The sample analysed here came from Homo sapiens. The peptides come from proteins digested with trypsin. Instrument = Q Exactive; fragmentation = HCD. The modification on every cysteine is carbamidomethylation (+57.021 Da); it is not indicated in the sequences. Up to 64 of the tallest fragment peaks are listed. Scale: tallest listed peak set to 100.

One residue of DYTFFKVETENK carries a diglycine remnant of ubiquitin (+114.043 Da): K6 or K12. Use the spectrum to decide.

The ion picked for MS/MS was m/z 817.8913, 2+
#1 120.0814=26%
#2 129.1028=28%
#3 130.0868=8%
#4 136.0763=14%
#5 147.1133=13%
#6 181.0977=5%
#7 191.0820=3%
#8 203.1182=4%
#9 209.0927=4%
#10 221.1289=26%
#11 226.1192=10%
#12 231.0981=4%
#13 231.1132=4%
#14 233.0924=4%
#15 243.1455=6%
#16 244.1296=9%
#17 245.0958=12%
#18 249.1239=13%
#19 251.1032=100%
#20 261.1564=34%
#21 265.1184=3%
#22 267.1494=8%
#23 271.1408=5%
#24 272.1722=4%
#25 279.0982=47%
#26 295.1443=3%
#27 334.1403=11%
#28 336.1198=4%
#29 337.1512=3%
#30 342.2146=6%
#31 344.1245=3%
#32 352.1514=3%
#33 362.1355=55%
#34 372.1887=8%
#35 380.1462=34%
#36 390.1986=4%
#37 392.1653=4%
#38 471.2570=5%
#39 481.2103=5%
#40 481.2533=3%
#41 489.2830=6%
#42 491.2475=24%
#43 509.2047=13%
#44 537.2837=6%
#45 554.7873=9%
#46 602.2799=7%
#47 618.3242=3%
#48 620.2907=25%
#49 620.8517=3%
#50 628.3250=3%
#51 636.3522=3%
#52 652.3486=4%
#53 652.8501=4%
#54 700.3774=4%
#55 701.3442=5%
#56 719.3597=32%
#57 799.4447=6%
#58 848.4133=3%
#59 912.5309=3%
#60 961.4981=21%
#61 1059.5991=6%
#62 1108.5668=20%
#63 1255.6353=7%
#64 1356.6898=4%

Evidence: y(4) at 491.2475, y(5) at 620.2907 and y(6) at 719.3597. Fits K6. Does not fit K12. Site = K6; peptide = DYTFFK[GG]VETENK.

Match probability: 0.99
Assignments: 147.1133: y(1), 261.1564: y(2), 390.1986: y(3), 491.2475: y(4), 620.2907: y(5), 719.3597: y(6), 961.4981: y(7), 481.2533: y(7) 2+, 1108.5668: y(8), 554.7873: y(8) 2+, 1255.6353: y(9), 628.3250: y(9) 2+, 1356.6898: y(10), 279.0982: b(2), 380.1462: b(3), 129.1028: y(1)-H2O, 130.0868: y(1)-NH3, 243.1455: y(2)-H2O, 244.1296: y(2)-NH3, 372.1887: y(3)-H2O, 602.2799: y(5)-H2O, 701.3442: y(6)-H2O, 362.1355: b(3)-H2O, 509.2047: b(4)-H2O, 251.1032: a(2), 352.1514: a(3), 221.1289: int. TF-CO, 231.0981: int. ET, 231.1132: int. TF-H2O, 249.1239: int. TF, 265.1184: int. YT, 267.1494: int. FF-CO, 295.1443: int. FF, 342.2146: int. K[GG]V, 471.2570: int. K[GG]VE, 489.2830: int. FK[GG]V, 537.2837: int. FFK[GG], 618.3242: int. FK[GG]VE, 636.3522: int. FFK[GG]V, 120.0814: F immonium, 136.0763: Y immonium